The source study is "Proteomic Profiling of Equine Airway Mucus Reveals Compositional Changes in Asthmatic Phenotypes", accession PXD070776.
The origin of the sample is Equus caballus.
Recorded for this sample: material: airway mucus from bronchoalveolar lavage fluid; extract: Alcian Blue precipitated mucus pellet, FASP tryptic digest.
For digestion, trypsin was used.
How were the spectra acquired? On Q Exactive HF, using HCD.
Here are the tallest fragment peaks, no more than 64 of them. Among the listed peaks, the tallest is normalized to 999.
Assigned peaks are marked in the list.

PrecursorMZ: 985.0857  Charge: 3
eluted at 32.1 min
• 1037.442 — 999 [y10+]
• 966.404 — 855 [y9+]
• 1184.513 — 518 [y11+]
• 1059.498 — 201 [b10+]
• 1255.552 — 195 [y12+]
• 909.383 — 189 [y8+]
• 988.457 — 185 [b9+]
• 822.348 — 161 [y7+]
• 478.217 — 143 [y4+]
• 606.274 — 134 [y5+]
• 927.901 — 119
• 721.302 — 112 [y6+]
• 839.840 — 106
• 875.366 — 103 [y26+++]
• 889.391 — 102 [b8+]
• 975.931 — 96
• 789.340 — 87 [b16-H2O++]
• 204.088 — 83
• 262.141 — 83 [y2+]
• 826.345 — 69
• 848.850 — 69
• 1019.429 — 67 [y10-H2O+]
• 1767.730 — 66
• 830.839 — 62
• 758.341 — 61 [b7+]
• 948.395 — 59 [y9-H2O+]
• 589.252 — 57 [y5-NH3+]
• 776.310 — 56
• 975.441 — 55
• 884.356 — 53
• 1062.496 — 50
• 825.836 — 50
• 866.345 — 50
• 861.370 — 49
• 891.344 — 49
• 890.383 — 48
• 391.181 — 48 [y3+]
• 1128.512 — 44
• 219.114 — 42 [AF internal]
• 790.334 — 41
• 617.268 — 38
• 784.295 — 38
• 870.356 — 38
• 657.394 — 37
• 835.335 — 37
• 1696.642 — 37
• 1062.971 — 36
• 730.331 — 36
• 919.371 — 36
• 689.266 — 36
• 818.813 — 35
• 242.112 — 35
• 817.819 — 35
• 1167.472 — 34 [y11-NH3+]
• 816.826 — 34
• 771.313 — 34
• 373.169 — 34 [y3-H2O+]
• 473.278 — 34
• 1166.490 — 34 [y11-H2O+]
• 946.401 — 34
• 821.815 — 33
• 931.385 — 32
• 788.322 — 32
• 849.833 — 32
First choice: LSESGFHMVACSSTGTCAFAGSTDQSEDK
Assignment confidence: high
Competing matches: none found
Mods: none; Calculated mass: 2952.2212 Da; Share of listed intensity explained: 70%; Bonds covered: 16 of 28; Observed mass: 2952.235 Da; Order not shown by the fragments: L1-E3, S4-H7, C11-C17, D28-K29